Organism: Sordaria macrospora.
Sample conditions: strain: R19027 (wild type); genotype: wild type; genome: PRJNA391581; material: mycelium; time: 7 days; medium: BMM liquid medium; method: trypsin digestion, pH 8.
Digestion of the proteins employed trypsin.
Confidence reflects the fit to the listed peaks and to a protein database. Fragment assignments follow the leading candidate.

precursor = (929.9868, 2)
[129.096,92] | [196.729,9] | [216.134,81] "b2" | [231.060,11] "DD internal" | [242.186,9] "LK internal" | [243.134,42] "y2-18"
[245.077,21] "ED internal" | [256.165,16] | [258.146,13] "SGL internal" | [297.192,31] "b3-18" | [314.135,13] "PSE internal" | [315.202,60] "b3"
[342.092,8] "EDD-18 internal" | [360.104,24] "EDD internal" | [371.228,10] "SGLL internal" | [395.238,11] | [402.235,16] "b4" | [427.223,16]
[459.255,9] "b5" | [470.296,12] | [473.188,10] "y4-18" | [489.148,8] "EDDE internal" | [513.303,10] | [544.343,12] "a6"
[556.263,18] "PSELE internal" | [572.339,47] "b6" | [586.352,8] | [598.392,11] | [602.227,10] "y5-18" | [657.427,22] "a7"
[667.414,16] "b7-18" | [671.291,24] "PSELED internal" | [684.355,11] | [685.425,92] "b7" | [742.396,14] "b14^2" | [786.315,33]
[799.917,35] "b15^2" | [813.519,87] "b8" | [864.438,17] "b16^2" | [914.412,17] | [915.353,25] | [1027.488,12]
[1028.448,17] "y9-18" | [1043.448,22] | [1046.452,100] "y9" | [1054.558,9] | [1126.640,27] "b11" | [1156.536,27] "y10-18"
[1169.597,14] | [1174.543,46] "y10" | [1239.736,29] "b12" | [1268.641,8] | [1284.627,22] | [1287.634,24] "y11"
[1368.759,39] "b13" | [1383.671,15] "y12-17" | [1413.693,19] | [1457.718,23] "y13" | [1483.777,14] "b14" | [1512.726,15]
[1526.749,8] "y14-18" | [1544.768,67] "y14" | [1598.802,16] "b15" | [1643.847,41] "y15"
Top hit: SKVSGLLKPSELEDDEL, 0.99
Calculated monoisotopic mass: 1857.9571 Da | Bonds covered: 13 of 16 | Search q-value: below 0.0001 | From protein: Importin N-terminal domain-containing protein (SMACR_02502, A0A8S8ZG42) | Measured neutral mass: 1857.959 Da